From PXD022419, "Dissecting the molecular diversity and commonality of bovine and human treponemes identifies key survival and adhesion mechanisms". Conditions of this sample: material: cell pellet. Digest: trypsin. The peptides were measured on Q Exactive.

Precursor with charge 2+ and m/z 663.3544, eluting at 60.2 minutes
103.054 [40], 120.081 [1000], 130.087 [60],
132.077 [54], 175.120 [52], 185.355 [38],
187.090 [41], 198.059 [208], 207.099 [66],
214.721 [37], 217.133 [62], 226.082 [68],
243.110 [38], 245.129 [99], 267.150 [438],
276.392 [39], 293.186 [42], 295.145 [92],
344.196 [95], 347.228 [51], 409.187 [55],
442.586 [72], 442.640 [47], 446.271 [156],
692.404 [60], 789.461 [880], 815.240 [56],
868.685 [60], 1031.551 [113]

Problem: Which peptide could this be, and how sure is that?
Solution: FFNQPFVITGR
How sure: 99%

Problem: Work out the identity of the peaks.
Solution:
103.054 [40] ?, 120.081 [1000] immonium F, 130.087 [60] ?,
132.077 [54] ?, 175.120 [52] y1+, 185.355 [38] ?,
187.090 [41] ?, 198.059 [208] ?, 207.099 [66] ?,
214.721 [37] ?, 217.133 [62] int PF-CO, 226.082 [68] ?,
243.110 [38] int NQ, 245.129 [99] int PF, 267.150 [438] a2+,
276.392 [39] ?, 293.186 [42] ?, 295.145 [92] b2+,
344.196 [95] int PFV, 347.228 [51] ?, 409.187 [55] b3+,
442.586 [72] ?, 442.640 [47] ?, 446.271 [156] y4+,
692.404 [60] y6+, 789.461 [880] y7+, 815.240 [56] ?,
868.685 [60] ?, 1031.551 [113] y9+

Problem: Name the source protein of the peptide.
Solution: ABC3 transporter permease protein domain-containing protein (HMPREF9195_02233, A0AA87TE22, Treponema medium), residues 172 to 182.

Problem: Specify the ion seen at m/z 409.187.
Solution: The peak at m/z 409.187 is the ion b3+, which here means the first 3 residues (FFN), charge 1+.

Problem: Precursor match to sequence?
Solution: With a calculated m/z of 663.3537, the error comes to +1.1 ppm.